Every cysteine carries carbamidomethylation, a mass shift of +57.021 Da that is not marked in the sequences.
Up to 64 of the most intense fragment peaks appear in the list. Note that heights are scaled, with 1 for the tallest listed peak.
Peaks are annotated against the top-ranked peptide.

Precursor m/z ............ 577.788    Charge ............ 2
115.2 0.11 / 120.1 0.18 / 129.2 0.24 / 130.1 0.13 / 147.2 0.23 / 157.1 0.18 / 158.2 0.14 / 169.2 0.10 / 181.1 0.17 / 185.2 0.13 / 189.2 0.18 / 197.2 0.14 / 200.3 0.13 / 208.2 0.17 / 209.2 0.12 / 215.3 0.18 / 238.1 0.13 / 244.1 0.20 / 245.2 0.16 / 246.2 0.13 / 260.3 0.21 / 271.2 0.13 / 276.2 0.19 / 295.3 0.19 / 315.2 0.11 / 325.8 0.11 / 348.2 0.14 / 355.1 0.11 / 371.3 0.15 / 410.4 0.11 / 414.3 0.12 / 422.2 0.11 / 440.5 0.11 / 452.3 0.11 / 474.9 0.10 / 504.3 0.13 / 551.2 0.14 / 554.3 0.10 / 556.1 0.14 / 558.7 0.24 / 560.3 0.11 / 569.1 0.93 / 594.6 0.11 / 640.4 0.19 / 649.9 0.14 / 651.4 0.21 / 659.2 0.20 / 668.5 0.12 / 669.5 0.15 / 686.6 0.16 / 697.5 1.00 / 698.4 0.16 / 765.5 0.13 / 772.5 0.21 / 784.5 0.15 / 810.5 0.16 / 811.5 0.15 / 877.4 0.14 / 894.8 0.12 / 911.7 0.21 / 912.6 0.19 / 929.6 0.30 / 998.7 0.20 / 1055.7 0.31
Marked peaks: {"147.2": "y1", "276.2": "y2", "640.4": "y5", "697.5": "y6", "810.5": "y7", "911.7": "y8", "998.7": "y9", "1055.7": "y10", "157.1": "b2", "244.1": "b3", "129.2": "a2 or y1-H2O", "569.1": "p-H2O++"}
Best match: VGSTLGSNYEK (99%)
Monoisotopic mass: 1153.5615 Da
Intensity explained: 35%
Bond coverage: 8 of 10
From protein: Amino acid ABC transporter, periplasmic amino acid-binding protein (DR_0564, Q9RWV1)
Protein positions: 147-157

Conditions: The protease used was trypsin. Fragmentation by HCD. Fragment masses are of low resolution, good to about 0.5 m/z.